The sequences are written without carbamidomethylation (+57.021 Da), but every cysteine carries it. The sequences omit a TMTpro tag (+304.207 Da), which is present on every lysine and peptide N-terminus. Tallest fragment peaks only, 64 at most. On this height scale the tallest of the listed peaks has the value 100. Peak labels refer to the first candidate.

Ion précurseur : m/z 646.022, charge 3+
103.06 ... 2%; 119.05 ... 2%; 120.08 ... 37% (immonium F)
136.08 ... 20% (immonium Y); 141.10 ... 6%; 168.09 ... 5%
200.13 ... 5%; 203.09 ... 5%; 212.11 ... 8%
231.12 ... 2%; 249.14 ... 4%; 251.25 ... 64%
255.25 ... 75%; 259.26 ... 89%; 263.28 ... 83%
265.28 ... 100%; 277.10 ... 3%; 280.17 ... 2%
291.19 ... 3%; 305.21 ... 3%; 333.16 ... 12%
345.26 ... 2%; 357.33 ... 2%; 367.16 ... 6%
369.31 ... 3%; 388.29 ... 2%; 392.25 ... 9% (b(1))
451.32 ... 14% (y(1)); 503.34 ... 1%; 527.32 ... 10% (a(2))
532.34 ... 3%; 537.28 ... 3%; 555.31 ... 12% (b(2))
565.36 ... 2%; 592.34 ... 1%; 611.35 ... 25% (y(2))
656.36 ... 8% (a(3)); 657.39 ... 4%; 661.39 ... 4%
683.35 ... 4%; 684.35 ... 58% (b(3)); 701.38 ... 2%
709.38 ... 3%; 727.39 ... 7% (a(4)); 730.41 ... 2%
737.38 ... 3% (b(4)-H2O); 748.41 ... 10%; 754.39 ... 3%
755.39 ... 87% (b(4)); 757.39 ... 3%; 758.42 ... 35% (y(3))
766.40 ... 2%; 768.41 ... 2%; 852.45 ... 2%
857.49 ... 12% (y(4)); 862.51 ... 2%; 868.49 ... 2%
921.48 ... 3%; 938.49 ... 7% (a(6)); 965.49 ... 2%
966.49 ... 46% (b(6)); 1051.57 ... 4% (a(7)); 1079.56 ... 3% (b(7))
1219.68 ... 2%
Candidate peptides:
#1 SYEAPNIVFCK (0.99)
Modifications: only the fixed ones | Molecular formula: C76[13C]14H140N16[15N]4O24S | Calculated monoisotopic mass: 1935.0421 Da | Explained intensity: 42% | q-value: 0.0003 | Neutral mass: 1935.044 Da | Termini: one end was not made by the enzyme | Residues the ladder does not order: P5-N6

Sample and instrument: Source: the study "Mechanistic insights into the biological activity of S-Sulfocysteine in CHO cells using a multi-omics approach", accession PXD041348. Species: Cricetulus griseus. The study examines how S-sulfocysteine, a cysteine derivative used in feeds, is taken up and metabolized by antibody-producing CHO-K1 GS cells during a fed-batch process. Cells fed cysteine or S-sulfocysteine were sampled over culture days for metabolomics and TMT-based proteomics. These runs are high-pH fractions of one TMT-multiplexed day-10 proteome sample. Proteolytic enzyme: trypsin. MS/MS acquired on timsTOF Pro.